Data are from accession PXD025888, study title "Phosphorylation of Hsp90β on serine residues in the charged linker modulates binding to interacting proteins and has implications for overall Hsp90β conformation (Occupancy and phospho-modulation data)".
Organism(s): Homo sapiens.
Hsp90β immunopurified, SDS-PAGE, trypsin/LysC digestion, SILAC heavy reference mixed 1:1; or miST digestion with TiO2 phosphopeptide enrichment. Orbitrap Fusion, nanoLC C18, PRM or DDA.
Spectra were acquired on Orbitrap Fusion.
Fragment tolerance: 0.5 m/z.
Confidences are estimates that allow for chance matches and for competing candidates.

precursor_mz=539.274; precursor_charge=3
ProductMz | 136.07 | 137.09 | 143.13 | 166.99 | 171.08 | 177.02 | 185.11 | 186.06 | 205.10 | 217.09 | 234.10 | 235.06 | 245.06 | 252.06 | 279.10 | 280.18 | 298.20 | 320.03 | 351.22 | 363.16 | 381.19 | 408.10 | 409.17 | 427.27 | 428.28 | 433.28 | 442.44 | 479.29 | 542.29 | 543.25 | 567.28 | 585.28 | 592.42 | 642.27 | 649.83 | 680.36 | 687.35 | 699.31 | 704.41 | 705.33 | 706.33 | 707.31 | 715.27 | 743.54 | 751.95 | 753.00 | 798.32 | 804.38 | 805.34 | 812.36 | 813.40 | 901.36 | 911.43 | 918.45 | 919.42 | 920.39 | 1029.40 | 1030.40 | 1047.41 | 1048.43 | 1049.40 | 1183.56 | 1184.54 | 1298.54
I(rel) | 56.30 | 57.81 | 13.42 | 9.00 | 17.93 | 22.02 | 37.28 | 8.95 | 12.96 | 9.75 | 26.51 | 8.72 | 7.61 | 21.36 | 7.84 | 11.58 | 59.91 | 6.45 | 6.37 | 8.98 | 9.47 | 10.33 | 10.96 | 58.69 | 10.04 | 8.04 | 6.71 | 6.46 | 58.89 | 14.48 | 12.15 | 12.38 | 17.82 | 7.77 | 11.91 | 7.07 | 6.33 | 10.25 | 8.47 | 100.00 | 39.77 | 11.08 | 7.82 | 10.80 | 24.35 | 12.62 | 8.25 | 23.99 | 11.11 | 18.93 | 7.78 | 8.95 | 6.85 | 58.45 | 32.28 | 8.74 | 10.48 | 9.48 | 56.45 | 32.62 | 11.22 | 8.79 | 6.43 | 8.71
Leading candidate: LGFDK(+8)ENVYDELR(+10), probability 99%
Modifications: a heavy SILAC label on K5 and a heavy SILAC label on R13 | Calculated monoisotopic mass: 1614.8009 Da | Backbone bonds with an ion: 12 of 12 | Source protein: SWI/SNF-related matrix-associated actin-dependent regulator of chromatin subfamily A member 5 (SMARCA5, O60264) | Residues: 962-974 | Observed mass: 1614.800 Da
Labelled peaks: y5 705.33; y2 298.20; y4 542.29; y3 427.27; y7 918.45; y8 1047.41; immonium Y 136.07; y5 13C 706.33; y1 185.11; y8 13C 1048.43; y7 13C 919.42; y12^2 751.95; y6 804.38; b7 812.36; b2 171.08; y9^2 592.42; y4 13C 543.25; a2 143.13; y10^2 649.83; y2-H2O 280.18; y6 13C 805.34; y3-H2O 409.17; y3 13C 428.28; b4^2 217.09; y9 1183.56; y10 1298.54; b4 433.28; b7 13C 813.40; b6-H2O 680.36; b8 911.43; y9 13C 1184.54; y5-H2O 687.35